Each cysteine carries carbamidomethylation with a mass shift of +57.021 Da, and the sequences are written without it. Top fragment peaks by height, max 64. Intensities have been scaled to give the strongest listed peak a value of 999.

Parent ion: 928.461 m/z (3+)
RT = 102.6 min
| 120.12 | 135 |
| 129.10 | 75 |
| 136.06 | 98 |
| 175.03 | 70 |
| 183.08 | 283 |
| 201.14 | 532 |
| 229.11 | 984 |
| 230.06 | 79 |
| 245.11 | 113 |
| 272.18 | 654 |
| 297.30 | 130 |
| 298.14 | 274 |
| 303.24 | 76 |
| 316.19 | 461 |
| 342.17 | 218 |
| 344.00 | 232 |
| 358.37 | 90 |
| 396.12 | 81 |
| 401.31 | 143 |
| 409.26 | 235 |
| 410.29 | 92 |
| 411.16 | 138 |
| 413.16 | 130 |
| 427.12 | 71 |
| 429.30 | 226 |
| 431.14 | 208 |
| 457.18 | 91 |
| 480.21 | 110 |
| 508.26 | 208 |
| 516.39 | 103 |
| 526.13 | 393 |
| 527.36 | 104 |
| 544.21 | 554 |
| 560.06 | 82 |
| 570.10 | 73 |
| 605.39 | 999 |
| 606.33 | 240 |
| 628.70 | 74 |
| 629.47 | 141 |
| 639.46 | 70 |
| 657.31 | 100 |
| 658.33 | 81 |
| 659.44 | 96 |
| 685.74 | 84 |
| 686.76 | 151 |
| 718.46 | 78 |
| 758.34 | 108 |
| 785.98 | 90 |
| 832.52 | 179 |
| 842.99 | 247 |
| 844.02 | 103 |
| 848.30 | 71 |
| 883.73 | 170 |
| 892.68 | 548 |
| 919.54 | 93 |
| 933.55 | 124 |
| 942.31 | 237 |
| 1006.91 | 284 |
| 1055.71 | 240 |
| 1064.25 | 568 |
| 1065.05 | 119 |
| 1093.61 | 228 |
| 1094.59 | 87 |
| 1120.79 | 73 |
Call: LDLSDIDEVVNTVNYCTNLPVHPR, 99%
Modifications: only the fixed ones; Backbone bonds with an ion: 17 of 23; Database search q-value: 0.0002
Annotated peaks: {"imm. Y": 136.06, "y1": 175.03, "a2": 201.14, "b2": 229.11, "y2": 272.18, "y5++": 303.24, "b3": 342.17, "y3": 409.26, "b4-H2O": 411.16, "b4": 429.30, "y4": 508.26, "b5": 544.21, "y5": 605.39, "y5 isotope": 606.33, "b6-H2O": 639.46, "b6": 657.31, "y6": 718.46, "y13++ or y20+++": 785.98, "y7": 832.52, "y14++": 842.99, "y15++": 892.68, "y8": 933.55, "y16++": 942.31, "y18++": 1064.25, "y9": 1093.61, "y9 isotope": 1094.59, "y19++": 1120.79}

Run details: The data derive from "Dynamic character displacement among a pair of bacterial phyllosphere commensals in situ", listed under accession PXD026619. Species in the dataset: Rhizobium sp. Leaf68 and Sphingomonas sp. Leaf257. Two leaf commensal bacteria, Sphingomonas Leaf257 and Rhizobium Leaf68, were recovered from Arabidopsis phyllosphere after mono- or co-colonization and their proteomes compared. Growth on agar served as a reference to in planta conditions. The aim was to test whether co-occurrence shifts proteome allocation. Cleavage enzyme: trypsin. Fragment spectra were generated by HCD and measured on Orbitrap Fusion. Fragment masses are of low resolution, good to about 0.5 m/z.